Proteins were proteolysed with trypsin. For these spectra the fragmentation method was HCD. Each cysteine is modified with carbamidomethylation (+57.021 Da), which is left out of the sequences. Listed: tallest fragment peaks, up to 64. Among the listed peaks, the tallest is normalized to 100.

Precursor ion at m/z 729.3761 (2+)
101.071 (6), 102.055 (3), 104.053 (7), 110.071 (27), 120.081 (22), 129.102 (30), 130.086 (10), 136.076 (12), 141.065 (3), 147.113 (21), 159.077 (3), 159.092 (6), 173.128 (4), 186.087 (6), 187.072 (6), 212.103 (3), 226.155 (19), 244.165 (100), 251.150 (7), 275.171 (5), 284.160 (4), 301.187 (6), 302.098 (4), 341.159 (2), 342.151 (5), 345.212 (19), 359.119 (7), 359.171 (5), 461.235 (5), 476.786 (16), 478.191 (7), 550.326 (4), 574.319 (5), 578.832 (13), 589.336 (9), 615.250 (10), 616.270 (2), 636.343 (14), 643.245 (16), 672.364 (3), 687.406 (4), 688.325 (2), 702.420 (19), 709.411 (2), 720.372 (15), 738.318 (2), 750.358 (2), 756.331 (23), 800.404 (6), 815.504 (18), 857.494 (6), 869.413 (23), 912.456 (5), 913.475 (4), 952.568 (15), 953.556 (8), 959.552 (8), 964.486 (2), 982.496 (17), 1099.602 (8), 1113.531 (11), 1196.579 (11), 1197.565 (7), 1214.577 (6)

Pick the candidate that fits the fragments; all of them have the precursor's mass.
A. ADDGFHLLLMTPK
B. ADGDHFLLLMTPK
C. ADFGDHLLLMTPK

A, ADDGFHLLLMTPK.

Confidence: 0.99
Annotated peaks: immonium M (104.053), immonium H (110.071), immonium F (120.081), y1-18 (129.102), y1-17 (130.086), y1 (147.113), a2 (159.077), b2 (187.072), y2-18 (226.155), y2 (244.165), int(HL) (251.150), b3 (302.098), y3 (345.212), b4 (359.119), y8^2+ (476.786), y10^2+ (578.832), y5 (589.336), a6 (615.250), y11^2+ (636.343), b6 (643.245), y6 (702.420), p-18^2+ (720.372), b7-18 (738.318), b7 (756.331), y7 (815.504), b8 (869.413), y8 (952.568), b9-18 (964.486), b9 (982.496), b10 (1113.531), b11-18 (1196.579), b11 (1214.577)